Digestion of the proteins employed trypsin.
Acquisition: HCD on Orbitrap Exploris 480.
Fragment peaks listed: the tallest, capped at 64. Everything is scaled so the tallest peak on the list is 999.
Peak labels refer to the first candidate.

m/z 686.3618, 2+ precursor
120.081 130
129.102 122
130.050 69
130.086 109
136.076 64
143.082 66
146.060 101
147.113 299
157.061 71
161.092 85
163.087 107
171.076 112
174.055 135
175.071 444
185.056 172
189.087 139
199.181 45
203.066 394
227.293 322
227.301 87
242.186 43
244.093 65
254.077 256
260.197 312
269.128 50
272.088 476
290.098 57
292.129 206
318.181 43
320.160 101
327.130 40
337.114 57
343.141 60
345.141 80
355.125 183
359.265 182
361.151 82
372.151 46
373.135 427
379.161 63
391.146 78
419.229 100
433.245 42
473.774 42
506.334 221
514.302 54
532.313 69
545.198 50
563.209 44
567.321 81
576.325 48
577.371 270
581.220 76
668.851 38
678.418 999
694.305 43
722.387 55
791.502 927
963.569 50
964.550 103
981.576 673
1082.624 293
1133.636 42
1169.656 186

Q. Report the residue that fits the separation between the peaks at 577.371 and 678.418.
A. Taking the difference yields 101.047, in agreement with threonine (T), residue mass 101.048.

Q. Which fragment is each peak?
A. 147.113 (y1 +K), 260.197 (y2 +L), 359.265 (y3 +V), 506.334 (y4 +F), 577.371 (y5 +A), 678.418 (y6 +T), 791.502 (y7 +L), 981.576 (y8 +W[+3.9949]), 1082.624 (y9 +T), 1169.656 (y10 +S), 203.066 (b2 +DS), 290.098 (b3 +S), 391.146 (b4 +T), 581.220 (b5 +W[+3.9949]), 694.305 (b6 +L), 129.102 (y1-H2O), 130.086 (y1-NH3), 242.186 (y2-H2O), 963.569 (y8-H2O), 964.550 (y8-NH3), 576.325 (y10-H2O++), 185.056 (b2-H2O), 272.088 (b3-H2O), 373.135 (b4-H2O), 563.209 (b5-H2O), 175.071 (a2), 161.092 (internal ST-CO), 171.076 (internal ST-H2O), 189.087 (internal ST), 292.129 (internal TW[+3.9949]), 318.181 (internal AFV), 320.160 (internal TAF), 361.151 (internal STW[+3.9949]-H2O), 379.161 (internal STW[+3.9949]), 419.229 (internal TAFV), 433.245 (internal LTAF), 120.081 (imm F)

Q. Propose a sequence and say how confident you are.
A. DSSTW[+3.9949]LTAFVLK
Probability: 90%
Next best: none

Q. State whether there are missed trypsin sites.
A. No missed cleavages.

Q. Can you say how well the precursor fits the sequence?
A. Computed m/z 686.3614, giving +0.6 ppm error.

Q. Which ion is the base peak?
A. The peak at m/z 678.418 is y6: the last 6 residues (TAFVLK), charge 1+.